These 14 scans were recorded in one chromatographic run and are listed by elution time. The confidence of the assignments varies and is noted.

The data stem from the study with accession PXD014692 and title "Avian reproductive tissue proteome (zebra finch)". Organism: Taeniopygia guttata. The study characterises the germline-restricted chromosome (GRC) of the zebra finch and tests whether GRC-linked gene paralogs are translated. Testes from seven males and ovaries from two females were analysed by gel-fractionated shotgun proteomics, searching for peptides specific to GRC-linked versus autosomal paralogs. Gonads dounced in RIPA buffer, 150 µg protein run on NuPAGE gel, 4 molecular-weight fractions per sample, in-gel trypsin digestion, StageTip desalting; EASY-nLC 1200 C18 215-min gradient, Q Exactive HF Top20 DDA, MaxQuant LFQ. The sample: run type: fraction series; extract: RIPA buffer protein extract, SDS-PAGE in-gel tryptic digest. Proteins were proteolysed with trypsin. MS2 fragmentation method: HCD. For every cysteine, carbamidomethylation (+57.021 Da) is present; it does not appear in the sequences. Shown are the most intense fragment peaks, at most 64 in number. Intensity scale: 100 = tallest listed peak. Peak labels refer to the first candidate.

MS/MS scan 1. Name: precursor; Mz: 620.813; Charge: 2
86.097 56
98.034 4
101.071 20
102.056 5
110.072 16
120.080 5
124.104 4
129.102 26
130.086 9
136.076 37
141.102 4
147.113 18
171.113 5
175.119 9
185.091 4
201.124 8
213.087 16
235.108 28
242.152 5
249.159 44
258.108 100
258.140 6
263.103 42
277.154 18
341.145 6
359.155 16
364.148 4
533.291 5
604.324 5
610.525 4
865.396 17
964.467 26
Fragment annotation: [(175.12, "y1 +R"), (533.29, "y4 +VMQ"), (604.32, "y5 +A"), (865.40, "y7 +TC"), (964.47, "y8 +V"), (277.15, "b2 +YI"), (249.16, "a2"), (86.10, "immonium L/I"), (101.07, "immonium Q"), (136.08, "immonium Y")]
Proposed sequence: YIVTCAVMQR
Reliability: 0.85
Mods: only the fixed ones
Molecular formula: C53H89N15O15S2
Monoisotopic mass: 1239.6104 Da
Cleavages seen: 5 of 9

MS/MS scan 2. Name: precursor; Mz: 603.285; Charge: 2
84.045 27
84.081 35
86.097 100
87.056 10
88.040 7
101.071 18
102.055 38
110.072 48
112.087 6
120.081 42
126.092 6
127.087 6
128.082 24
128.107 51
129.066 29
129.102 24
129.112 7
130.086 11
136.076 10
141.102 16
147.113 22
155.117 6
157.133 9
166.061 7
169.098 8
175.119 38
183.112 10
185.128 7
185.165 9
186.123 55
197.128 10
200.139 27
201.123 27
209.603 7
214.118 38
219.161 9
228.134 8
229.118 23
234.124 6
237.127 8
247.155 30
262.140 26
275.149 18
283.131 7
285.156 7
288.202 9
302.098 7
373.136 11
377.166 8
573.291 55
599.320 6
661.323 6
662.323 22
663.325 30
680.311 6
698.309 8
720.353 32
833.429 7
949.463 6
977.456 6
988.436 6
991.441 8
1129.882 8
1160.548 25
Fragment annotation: [(147.11, "y1 +K"), (262.14, "y2 +D"), (377.17, "y3 +D"), (573.29, "y5 +PV"), (720.35, "y6 +F"), (833.43, "y7 +L"), (129.07, "b2 +AG"), (373.14, "b4 +ED"), (129.10, "y1-H2O"), (130.09, "y1-NH3"), (101.07, "a2"), (302.10, "internal-GED"), (84.05, "immonium E-H2O"), (84.08, "immonium K-NH3"), (86.10, "immonium L/I"), (88.04, "immonium D"), (102.06, "immonium E"), (120.08, "immonium F")]
Proposed sequence: AGEDLFPVDDK
Reliability: 0.90
Mods: none
Molecular formula: C53H80N12O20
Monoisotopic mass: 1204.5612 Da
Cleavages seen: 7 of 10

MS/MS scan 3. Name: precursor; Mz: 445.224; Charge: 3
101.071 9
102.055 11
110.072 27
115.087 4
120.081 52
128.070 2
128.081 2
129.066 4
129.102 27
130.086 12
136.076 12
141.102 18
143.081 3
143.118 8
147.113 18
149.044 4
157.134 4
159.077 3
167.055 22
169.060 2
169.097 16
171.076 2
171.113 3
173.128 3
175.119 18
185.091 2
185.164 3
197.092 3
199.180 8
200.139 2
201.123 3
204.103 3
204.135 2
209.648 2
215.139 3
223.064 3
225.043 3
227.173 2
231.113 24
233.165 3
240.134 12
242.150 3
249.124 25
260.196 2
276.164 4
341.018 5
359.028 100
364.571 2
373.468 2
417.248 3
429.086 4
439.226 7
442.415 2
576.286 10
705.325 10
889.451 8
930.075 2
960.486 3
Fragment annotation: [(175.12, "y1 +R"), (276.16, "y2 +T"), (439.23, "y3 +Y"), (576.29, "y4 +H"), (705.33, "y5 +E"), (889.45, "y7 +AL"), (960.49, "y8 +A"), (102.06, "a1"), (249.12, "a2"), (240.13, "internal-PAA"), (110.07, "immonium H"), (120.08, "immonium F"), (136.08, "immonium Y")]
Proposed sequence: EFPAALEHYTR
Reliability: 0.90
Mods: none
Molecular formula: C61H88N16O18
Monoisotopic mass: 1332.6463 Da
Cleavages seen: 7 of 10

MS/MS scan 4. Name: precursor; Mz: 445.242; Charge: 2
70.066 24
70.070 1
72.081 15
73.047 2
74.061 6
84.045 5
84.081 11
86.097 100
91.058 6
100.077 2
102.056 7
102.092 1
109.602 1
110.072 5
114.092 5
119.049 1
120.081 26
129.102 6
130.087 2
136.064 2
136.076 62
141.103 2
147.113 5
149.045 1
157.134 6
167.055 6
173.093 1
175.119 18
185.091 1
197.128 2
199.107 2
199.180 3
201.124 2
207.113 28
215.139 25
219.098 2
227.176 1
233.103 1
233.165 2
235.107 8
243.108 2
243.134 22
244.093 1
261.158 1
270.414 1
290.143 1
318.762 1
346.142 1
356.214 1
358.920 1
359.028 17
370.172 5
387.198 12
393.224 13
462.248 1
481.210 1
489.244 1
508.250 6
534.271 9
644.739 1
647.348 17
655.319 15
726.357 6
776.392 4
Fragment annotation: [(175.12, "y1 +R"), (290.14, "y2 +D"), (387.20, "y3 +P"), (534.27, "y4 +F"), (647.35, "y5 +L"), (776.39, "y6 +E"), (243.13, "b2 +LE"), (356.21, "b3 +L"), (370.17, "y3-NH3"), (215.14, "a2"), (233.17, "internal-LF-CO"), (261.16, "internal-LF"), (70.07, "immonium P"), (84.05, "immonium E-H2O"), (86.10, "immonium L/I"), (102.06, "immonium E"), (120.08, "immonium F")]
Proposed sequence: LELFPDR
Reliability: 0.90
Mods: none
Molecular formula: C41H64N10O12
Monoisotopic mass: 888.4705 Da
Cleavages seen: 6 of 6
Probable second peptide in the scan: YAFDFAR (2+, m/z 445.22): b2 235.11, y3 393.22, y4 508.25, y5 655.32, y6 726.36

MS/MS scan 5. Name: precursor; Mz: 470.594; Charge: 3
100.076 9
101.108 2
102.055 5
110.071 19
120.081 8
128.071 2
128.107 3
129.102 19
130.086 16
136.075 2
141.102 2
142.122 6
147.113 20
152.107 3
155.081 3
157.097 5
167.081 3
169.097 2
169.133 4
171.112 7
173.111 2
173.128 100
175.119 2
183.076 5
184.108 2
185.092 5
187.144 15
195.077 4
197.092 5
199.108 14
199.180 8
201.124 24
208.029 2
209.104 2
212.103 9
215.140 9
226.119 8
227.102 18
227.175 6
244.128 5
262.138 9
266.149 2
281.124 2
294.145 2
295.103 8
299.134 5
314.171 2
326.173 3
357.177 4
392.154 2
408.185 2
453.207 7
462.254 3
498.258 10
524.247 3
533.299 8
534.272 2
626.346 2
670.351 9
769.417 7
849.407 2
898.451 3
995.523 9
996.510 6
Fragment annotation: no ion series assigned
Proposed sequence: unidentified

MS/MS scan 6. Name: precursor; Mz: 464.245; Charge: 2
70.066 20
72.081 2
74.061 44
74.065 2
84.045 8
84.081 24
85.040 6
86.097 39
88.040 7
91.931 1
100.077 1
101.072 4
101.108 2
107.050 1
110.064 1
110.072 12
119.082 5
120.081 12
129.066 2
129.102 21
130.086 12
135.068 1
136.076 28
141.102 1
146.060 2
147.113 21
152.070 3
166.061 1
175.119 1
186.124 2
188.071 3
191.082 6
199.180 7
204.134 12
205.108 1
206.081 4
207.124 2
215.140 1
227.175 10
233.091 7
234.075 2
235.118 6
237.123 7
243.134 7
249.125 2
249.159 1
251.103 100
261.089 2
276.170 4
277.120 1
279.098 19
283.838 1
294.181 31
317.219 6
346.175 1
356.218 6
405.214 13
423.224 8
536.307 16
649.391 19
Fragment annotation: [(147.11, "y1 +K"), (294.18, "y2 +F"), (423.22, "y3 +E"), (536.31, "y4 +L"), (649.39, "y5 +L"), (279.10, "b2 +DY"), (129.10, "y1-H2O"), (130.09, "y1-NH3"), (276.17, "y2-H2O"), (405.21, "y3-H2O"), (261.09, "b2-H2O"), (88.04, "a1"), (251.10, "a2"), (199.18, "internal-LL-CO"), (215.14, "internal-LE-CO"), (227.18, "internal-LL"), (243.13, "internal-LE"), (249.13, "internal-EF-CO"), (277.12, "internal-EF"), (356.22, "internal-LLE"), (84.05, "immonium E-H2O"), (84.08, "immonium K-NH3"), (86.10, "immonium L/I"), (101.11, "immonium K"), (120.08, "immonium F"), (136.08, "immonium Y")]
Proposed sequence: DYLLEFK
Reliability: 0.85
Mods: none
Molecular formula: C45H66N8O13
Monoisotopic mass: 926.4749 Da
Cleavages seen: 5 of 6

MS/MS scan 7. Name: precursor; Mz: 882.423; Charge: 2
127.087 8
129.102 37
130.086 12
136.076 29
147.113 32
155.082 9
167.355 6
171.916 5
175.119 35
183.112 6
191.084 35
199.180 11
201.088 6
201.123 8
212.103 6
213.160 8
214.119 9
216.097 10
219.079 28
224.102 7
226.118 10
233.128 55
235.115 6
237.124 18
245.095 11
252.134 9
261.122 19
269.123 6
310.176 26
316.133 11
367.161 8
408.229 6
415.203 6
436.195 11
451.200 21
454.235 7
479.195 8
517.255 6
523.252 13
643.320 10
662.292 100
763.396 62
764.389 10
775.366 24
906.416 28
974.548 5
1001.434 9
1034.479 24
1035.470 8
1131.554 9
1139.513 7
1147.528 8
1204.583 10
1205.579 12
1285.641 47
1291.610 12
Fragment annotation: [(147.11, "y1 +K"), (310.18, "y2 +Y"), (763.40, "y7"), (1131.55, "y11"), (1285.64, "y13 +PG"), (643.32, "y13++"), (219.08, "b2 +M[Oxidation]A"), (316.13, "b3 +P"), (479.20, "b4 +Y"), (1001.43, "b10"), (129.10, "y1-H2O"), (130.09, "y1-NH3"), (764.39, "y15-H2O++"), (155.08, "b2-CH4SO"), (252.13, "b3-CH4SO"), (191.08, "a2"), (451.20, "a4"), (226.12, "internal-PGA"), (367.16, "internal-PGPD"), (523.25, "internal-PGPDGV"), (136.08, "immonium Y")]
Proposed sequence: M[Oxidation]APYPGPDGVPGALDYK
Reliability: 0.80

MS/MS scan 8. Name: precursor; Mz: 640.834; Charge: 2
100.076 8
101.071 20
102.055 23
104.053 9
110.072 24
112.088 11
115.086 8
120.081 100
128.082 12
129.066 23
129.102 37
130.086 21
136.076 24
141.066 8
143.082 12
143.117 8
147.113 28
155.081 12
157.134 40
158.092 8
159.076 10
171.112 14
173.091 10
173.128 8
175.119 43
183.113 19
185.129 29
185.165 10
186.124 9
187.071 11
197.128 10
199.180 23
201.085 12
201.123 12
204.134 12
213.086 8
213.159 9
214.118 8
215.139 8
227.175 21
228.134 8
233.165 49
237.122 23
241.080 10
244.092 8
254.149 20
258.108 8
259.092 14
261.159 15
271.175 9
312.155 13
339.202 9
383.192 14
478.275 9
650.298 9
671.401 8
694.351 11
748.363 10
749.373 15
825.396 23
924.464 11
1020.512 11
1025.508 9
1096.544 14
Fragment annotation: [(175.12, "y1 +R"), (478.28, "y4 +GVF"), (694.35, "y6 +SE"), (825.40, "y7 +M"), (924.46, "y8 +V"), (1025.51, "y9 +T"), (1096.54, "y10 +A"), (185.13, "b2 +AI"), (158.09, "y1-NH3"), (339.20, "b4-H2O"), (157.13, "a2"), (102.06, "immonium E"), (104.05, "immonium M"), (112.09, "immonium R-NH3"), (120.08, "immonium F")]
Proposed sequence: AIATVMSEGVFR
Reliability: 0.90
Mods: none
Molecular formula: C56H93N15O17S
Monoisotopic mass: 1279.6595 Da
Cleavages seen: 7 of 11

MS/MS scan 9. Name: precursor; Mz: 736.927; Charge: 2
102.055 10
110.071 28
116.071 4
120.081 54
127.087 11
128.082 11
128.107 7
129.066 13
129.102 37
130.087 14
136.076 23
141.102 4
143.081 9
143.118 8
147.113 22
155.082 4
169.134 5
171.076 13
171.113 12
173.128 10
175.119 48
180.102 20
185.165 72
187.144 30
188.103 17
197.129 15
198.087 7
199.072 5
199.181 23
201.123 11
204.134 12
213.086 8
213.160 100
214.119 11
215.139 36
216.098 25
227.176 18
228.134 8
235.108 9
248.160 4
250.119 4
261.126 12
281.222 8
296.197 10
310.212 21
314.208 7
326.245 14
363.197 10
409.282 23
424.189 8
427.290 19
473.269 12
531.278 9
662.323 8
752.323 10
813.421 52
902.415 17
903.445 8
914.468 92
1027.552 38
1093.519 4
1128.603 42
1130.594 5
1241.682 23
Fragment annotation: no ion series assigned
Proposed sequence: not identified

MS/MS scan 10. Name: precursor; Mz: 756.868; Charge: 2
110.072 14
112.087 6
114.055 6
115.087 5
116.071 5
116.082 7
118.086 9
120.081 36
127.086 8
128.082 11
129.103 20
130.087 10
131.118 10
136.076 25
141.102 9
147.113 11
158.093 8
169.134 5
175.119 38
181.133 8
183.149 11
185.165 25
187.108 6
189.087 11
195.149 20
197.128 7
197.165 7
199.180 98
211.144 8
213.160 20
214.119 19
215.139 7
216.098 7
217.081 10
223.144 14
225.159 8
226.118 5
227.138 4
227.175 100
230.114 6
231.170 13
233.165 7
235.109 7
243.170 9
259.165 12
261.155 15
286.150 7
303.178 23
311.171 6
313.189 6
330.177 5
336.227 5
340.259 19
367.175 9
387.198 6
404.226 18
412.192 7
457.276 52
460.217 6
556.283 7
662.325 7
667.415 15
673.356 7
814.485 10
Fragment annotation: [(147.11, "y1 +K"), (261.16, "y2 +N"), (457.28, "y4 +PV"), (667.42, "y6 +PI"), (814.49, "y7 +F"), (217.08, "b2 +SE"), (129.10, "y1-H2O"), (130.09, "y1-NH3"), (189.09, "a2"), (311.17, "internal-PVN"), (120.08, "immonium F"), (136.08, "immonium Y")]
Proposed sequence: SEDGYFFPIPVNK
Reliability: 0.75

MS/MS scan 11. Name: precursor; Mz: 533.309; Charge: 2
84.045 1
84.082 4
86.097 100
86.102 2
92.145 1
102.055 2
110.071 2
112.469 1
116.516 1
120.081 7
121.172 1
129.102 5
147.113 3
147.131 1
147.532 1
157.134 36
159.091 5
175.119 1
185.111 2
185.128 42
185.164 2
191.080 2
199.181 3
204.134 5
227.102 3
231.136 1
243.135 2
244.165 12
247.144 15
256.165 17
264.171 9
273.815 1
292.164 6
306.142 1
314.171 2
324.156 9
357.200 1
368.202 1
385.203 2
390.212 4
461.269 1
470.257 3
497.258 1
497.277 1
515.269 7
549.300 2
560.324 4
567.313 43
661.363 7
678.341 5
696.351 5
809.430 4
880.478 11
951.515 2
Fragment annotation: no ion series assigned
Proposed sequence: unknown

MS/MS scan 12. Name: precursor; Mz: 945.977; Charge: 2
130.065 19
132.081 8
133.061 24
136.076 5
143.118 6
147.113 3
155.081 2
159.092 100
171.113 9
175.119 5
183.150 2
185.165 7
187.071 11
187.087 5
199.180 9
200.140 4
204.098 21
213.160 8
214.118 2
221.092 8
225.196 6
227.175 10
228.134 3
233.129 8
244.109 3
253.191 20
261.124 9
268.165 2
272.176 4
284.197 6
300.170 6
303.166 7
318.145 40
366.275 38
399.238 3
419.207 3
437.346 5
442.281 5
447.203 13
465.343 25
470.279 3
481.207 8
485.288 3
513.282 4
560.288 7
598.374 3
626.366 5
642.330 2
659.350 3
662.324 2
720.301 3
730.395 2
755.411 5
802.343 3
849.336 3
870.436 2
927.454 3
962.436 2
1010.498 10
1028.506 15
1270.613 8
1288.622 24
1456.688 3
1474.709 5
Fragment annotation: [(175.12, "y1 +R"), (171.11, "b2 +GL"), (284.20, "b3 +I"), (1474.71, "b14"), (399.24, "y3-H2O"), (470.28, "y4-H2O"), (755.41, "b7-H2O"), (870.44, "b8-NH3"), (1456.69, "b14-H2O"), (143.12, "a2")]
Proposed sequence: GLIDM[Oxidation]VKNQAMADALER
Reliability: 0.20
Runners-up: QLRDKEEELEVSMQR via the M+1 peak (0.05)
More than one sequence is compatible with the scan.

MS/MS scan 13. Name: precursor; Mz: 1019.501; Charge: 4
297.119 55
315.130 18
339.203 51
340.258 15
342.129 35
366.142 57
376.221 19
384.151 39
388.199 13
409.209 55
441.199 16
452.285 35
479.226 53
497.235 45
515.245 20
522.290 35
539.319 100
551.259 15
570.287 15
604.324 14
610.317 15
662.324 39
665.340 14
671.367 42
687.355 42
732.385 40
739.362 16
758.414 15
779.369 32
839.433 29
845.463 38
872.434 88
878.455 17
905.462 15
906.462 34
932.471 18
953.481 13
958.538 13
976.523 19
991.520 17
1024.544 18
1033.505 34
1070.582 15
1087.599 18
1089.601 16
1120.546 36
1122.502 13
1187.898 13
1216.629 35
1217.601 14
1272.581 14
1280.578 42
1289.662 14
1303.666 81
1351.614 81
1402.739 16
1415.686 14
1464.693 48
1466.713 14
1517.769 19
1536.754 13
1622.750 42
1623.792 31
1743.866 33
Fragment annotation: [(409.21, "y3 +FDK"), (522.29, "y4 +I"), (932.47, "y7 +CHL"), (1033.51, "y8 +T"), (1120.55, "y9 +S"), (1280.58, "y10 +C"), (1351.61, "y11 +A"), (1464.69, "y12 +L"), (1622.75, "y14 +GT"), (1122.50, "y20++"), (315.13, "b3 +EGQ"), (515.25, "b5 +SL"), (297.12, "b3-H2O"), (384.15, "b4-H2O"), (497.24, "b5-H2O"), (610.32, "b6-H2O"), (739.36, "b7-H2O")]
Proposed sequence: EGQSLLEVVVNHNLAIDGFGACEGTLACSTCHLIFDK
Reliability: 0.90
Mods: only the fixed ones
Molecular formula: C175H276N48O58S3
Monoisotopic mass: 4073.9285 Da
Cleavages seen: 12 of 36

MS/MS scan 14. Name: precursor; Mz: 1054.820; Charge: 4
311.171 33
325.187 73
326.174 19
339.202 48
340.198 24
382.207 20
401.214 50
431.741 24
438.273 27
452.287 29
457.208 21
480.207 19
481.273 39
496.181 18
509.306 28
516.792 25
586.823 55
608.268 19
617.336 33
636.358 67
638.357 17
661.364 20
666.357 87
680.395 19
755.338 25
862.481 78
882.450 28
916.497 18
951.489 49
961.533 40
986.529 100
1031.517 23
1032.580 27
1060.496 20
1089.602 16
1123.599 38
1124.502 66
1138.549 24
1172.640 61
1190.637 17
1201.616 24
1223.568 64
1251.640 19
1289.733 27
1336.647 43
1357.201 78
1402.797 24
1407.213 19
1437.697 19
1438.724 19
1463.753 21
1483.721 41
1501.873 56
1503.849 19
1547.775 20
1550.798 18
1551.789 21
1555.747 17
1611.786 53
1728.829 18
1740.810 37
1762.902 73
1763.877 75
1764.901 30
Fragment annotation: no ion series assigned
Proposed sequence: no reliable match
Some peaks fit a peptide that may have been co-isolated: NGPVEGAFIVYEDFLM[Oxidation]YK (2+, m/z 1054.51): y3 457.21, y8 1124.50, y9 1223.57, y10 1336.65, y11 1483.72, y13 1611.79, y14 1740.81